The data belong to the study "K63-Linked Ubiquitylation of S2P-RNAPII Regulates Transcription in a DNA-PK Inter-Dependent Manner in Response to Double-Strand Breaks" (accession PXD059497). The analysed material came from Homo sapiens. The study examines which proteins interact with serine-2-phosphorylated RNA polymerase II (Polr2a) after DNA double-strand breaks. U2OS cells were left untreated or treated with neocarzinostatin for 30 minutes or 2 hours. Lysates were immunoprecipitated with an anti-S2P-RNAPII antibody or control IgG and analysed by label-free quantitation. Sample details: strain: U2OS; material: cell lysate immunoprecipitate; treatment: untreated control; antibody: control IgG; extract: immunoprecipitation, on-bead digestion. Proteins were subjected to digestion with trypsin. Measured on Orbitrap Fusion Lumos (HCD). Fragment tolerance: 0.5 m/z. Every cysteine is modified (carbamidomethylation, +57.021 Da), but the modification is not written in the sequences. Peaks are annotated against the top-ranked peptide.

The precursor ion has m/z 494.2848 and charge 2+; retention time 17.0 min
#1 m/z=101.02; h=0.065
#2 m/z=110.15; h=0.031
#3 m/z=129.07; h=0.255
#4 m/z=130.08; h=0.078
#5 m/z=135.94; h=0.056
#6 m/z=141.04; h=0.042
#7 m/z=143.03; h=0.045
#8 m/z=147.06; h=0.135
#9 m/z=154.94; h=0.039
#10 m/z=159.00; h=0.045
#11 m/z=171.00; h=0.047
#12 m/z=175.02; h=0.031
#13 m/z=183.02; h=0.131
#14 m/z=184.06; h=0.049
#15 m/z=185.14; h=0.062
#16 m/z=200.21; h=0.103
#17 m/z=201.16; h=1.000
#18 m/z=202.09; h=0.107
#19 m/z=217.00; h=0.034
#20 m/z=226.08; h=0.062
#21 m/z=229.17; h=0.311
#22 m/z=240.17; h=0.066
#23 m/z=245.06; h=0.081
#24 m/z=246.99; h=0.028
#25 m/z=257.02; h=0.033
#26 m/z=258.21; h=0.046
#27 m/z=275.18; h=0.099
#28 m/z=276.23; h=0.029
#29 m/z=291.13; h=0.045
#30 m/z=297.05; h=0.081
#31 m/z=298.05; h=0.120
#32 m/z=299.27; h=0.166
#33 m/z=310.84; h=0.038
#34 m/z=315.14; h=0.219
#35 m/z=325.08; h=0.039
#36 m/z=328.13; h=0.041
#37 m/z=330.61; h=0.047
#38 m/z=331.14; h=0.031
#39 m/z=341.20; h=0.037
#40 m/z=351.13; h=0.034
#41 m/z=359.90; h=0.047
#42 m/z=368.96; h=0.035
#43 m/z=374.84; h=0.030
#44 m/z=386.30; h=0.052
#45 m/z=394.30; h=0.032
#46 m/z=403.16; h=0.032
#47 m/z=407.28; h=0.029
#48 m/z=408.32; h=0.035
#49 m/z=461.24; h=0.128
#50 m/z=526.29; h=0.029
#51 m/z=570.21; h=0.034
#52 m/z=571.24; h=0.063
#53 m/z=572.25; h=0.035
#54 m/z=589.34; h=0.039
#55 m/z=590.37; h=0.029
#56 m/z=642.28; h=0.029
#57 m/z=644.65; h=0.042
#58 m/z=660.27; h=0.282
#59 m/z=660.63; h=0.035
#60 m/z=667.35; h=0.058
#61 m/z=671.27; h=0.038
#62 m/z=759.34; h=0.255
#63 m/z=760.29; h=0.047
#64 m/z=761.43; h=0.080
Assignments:
m/z 147.06: y(1)+ +K
m/z 275.18: y(2)+ +K
m/z 461.24: y(3)+ +W
m/z 589.34: y(4)+ +Q
m/z 660.27: y(5)+ +A
m/z 759.34: y(6)+ +V
m/z 229.17: b(2)+ +DL
m/z 328.13: b(3)+ +V
m/z 129.07: y(1)-H2O+
m/z 201.16: a(2)+
m/z 159.00: imm W
m/z 760.29: y(6)+ isotope
Peptide call: DLVAQWKK
Conf.: 0.99
Close rivals: n/a
PTMs: none | Molecular formula: C46H74N12O12 | Backbone bonds with an ion: 6 of 7 | Source protein: Elongin-A (ELOA, Q14241) | Position in protein: 67-74 | Species: Homo sapiens | Observed mass: 986.555 Da | Order taken from the database: D1-L2